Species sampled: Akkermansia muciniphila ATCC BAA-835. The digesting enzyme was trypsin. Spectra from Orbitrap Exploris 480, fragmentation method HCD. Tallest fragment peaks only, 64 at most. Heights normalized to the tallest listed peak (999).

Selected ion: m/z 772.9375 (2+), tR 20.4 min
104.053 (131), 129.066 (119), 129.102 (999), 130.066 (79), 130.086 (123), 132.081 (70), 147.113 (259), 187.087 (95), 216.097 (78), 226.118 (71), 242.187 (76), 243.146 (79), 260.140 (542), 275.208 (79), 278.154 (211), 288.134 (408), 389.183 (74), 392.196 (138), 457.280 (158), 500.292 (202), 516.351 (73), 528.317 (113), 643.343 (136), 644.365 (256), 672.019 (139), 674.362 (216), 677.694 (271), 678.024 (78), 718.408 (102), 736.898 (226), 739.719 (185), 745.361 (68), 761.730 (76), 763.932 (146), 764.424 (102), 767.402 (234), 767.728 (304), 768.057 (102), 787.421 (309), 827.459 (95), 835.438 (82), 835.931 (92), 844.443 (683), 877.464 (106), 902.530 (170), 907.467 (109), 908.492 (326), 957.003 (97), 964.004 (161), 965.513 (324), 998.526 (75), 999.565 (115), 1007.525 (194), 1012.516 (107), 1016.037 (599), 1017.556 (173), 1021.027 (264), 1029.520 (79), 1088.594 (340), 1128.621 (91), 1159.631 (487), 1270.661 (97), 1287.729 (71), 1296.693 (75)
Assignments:
y1 +K: 147.113
y2 +K: 275.208
y4 +QL: 516.351
y6 +SD: 718.408
y8 +AL: 902.530
y9 +D: 1017.556
y10 +A: 1088.594
y11 +A: 1159.631
y12 +K: 1287.729
y12++: 644.365
b5: 457.280
b6 +A: 528.317
b7 +D: 643.343
b9 +AL: 827.459
b11 +SD: 1029.520
b13 +QL: 1270.661
y1-H2O: 129.102
y1-NH3: 130.086
prec-H2O++: 763.932
prec-NH3++: 764.424
What it could be:
  SGLKAADALSDQLKK: 0.99
Calculated monoisotopic mass: 1543.8570 Da; Precursor mass error: +2.2 ppm; Bonds covered: 9 of 14; From protein: Thioredoxin domain (Amuc_0147, B2ULU7); Position in protein: 199-213; Protein's organism: Akkermansia muciniphila; Neutral mass: 1543.860 Da; Stretches of unproven order: S1-L3, A8-L9, S10-D11, Q12-L13
Further peaks fit a co-eluting peptide: TWTNKNTGSTVEARPVALNMK (3+), giving y2 278.154, b2 288.134, b3 389.183, y3 392.196, b6 745.361, y10 1128.621